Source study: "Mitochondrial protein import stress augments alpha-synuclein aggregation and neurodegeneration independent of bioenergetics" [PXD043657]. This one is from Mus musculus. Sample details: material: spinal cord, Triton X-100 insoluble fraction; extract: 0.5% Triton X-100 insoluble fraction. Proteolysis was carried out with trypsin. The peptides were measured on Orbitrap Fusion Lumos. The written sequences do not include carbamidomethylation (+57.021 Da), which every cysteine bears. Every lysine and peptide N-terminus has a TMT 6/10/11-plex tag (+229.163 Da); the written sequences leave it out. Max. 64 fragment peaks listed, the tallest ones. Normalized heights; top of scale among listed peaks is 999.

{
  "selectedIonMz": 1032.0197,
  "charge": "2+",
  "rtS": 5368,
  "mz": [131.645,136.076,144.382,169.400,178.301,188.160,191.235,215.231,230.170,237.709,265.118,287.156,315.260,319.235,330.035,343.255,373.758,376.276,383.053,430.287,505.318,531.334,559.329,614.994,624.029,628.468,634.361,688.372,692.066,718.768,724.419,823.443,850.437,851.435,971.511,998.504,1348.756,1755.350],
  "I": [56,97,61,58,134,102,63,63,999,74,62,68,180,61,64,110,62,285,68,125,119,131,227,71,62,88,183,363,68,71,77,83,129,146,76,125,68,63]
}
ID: ISEEYFSQTDEEK
Conf.: very strong, 99%
Mods: only the fixed ones
Error: +4.9 ppm
Matched intensity: 67%
From protein: High affinity cAMP-specific and IBMX-insensitive 3',5'-cyclic phosphodiesterase 8A (Pde8a, O88502)
Taxon: Mus musculus
Annotated peaks:
* 136.076 = immonium Y
* 230.170 = whole tag
* 315.260 = a(1)
* 343.255 = b(1)
* 376.276 = y(1)
* 430.287 = b(2)
* 505.318 = y(2)
* 531.334 = a(3)
* 559.329 = b(3)
* 634.361 = y(3)
* 688.372 = b(4)
* 823.443 = a(5)
* 850.437 = y(5)
* 851.435 = b(5)
* 998.504 = b(6)